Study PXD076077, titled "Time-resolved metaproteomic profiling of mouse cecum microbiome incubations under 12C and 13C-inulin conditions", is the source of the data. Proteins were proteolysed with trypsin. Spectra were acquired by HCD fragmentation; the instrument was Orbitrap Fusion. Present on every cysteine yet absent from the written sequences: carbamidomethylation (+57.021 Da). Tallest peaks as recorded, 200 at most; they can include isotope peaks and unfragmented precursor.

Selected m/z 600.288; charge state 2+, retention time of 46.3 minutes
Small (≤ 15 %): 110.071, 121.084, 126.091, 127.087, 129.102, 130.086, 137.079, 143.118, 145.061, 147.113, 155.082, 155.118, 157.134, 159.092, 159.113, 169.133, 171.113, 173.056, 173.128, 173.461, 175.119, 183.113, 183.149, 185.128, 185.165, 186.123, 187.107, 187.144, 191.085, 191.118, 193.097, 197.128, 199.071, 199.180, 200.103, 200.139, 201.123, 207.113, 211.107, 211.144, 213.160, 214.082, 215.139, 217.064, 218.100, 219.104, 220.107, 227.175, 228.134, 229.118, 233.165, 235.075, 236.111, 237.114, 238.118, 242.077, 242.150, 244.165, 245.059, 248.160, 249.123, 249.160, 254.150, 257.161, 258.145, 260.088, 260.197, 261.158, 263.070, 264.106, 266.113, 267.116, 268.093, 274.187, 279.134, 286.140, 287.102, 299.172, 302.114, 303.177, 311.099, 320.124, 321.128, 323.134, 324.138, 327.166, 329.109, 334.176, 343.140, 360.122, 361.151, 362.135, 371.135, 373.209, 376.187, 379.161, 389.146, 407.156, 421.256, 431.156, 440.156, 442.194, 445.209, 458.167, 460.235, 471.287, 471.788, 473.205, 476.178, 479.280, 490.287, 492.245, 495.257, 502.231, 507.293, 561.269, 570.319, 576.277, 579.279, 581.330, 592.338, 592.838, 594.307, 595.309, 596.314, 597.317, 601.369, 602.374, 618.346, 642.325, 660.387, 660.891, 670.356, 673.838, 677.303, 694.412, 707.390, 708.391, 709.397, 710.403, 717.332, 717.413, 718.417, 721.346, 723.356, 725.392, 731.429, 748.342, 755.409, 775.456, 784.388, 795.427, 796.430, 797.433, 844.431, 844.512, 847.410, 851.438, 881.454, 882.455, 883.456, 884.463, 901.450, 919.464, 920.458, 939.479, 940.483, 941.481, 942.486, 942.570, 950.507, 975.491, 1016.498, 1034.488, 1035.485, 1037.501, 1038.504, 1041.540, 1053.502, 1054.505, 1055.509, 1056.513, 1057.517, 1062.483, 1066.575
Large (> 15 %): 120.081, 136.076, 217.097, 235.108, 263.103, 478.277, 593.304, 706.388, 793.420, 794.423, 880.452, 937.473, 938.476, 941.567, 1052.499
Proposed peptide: FDGSSIDGFVR (prob. 0.99)
Modified residues: none
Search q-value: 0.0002
Order taken from the database: none
Ions assigned: immonium F at 120.081 | immonium F M+1 at 121.084 | internal-GS at 145.061 | internal-DG at 173.056 | internal-SI-CO at 173.128 | y1 at 175.119 | internal-SI-H2O at 183.113 | internal-SI at 201.123 | internal-ID at 229.118 | a2 at 235.108 | a2 M+1 at 236.111 | internal-DGS-H2O at 242.077 | y2-NH3 at 257.161 | internal-DGS at 260.088 | b2 at 263.103 | b2 M+1 at 264.106 | y2 at 274.187 | internal-IDG at 286.140 | b3-H2O at 302.114 | b3 at 320.124 | b3 M+1 at 321.128 | a4 at 379.161 | b4-H2O at 389.146 | b4 at 407.156 | y3 at 421.256 | y9-H2O(2+) at 460.235 | b5-H2O at 476.178 | y4 at 478.277 | y4 M+1 at 479.280 | y5-NH3 at 576.277 | y5 at 593.304 | y5 M+1 at 594.307 | y5 M+2 at 595.309 | y6 at 706.388 | y6 M+1 at 707.390 | y6 M+2 at 708.391 | y7 at 793.420 | y7 M+1 at 794.423 | y7 M+2 at 795.427 | y8 at 880.452 | y8 M+1 at 881.454 | y8 M+2 at 882.455 | y9-H2O at 919.464 | y9 at 937.473 | y9 M+1 at 938.476 | y9 M+2 at 939.479 | y10-H2O at 1034.488 | y10-H2O M+1 at 1035.485 | y10 at 1052.499 | y10 M+1 at 1053.502 | y10 M+2 at 1054.505